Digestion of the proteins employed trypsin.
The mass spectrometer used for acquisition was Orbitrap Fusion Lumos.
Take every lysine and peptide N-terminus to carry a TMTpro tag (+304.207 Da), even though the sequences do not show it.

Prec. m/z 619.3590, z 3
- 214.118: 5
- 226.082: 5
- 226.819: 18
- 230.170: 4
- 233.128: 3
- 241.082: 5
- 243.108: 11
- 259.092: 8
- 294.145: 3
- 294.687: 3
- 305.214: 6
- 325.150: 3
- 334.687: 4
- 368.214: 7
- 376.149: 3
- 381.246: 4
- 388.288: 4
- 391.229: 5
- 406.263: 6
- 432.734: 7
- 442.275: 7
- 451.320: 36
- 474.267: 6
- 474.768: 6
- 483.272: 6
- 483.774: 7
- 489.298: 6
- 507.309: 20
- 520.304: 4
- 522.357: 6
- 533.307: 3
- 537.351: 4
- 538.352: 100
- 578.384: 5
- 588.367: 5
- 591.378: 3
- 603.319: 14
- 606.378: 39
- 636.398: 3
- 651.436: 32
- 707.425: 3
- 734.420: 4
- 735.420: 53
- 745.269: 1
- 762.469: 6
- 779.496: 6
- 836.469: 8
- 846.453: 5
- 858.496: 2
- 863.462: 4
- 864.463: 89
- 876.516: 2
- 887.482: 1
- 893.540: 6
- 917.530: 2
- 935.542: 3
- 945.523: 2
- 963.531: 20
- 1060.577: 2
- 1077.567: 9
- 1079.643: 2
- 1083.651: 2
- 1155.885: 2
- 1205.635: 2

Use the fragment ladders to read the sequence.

Precursor neutral mass is 1855.055 Da (m/z 619.3590, charge state 3+).

In the y series, reading runs from the C-terminus and begins at water plus a proton (19.018):
y1 451.320: +432.302 = K(+304.21)
y2 538.352: +87.032 = S
y3 651.436: +113.084 = L/I
y4 779.496: +128.060 = Q
y5 893.540: +114.044 = N
Intact peptide (MH+) less the final y ion: 962.52 = a stretch of undetermined residues

b ladder, starting at 1.007 for a proton, read from the N-terminus:
b1 406.263: +405.256 = T with the terminal +304.21
b2 507.309: +101.046 = T
b3 606.378: +99.069 = V
b4 735.420: +129.042 = E
b5 864.463: +129.043 = E
b6 963.531: +99.068 = V
b7 1077.567: +114.036 = N
b8 1205.635: +128.068 = Q
MH+ minus water minus the last b ion: 632.42 = a stretch of undetermined residues

Answer: the peptide is TTVEEVNQLSK, with calculated mass 1855.055 Da. The mass differences alone cannot distinguish L from I.

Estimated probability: 99%
Interpreted peaks: 214.118 -> internal VN, 241.082 -> internal EE-H2O, 243.108 -> internal NQ, 259.092 -> internal EE, 305.214 -> whole tag, 381.246 -> y4-H2O²⁺, 406.263 -> b1, 451.320 -> y1, 489.298 -> b2-H2O, 507.309 -> b2, 538.352 -> y2, 578.384 -> a3, 588.367 -> b3-H2O, 606.378 -> b3, 651.436 -> y3, 707.425 -> a4, 735.420 -> b4, 762.469 -> y4-NH3, 779.496 -> y4, 836.469 -> a5, 846.453 -> b5-H2O, 864.463 -> b5, 876.516 -> y5-NH3, 893.540 -> y5, 935.542 -> a6, 945.523 -> b6-H2O, 963.531 -> b6, 1077.567 -> b7, 1205.635 -> b8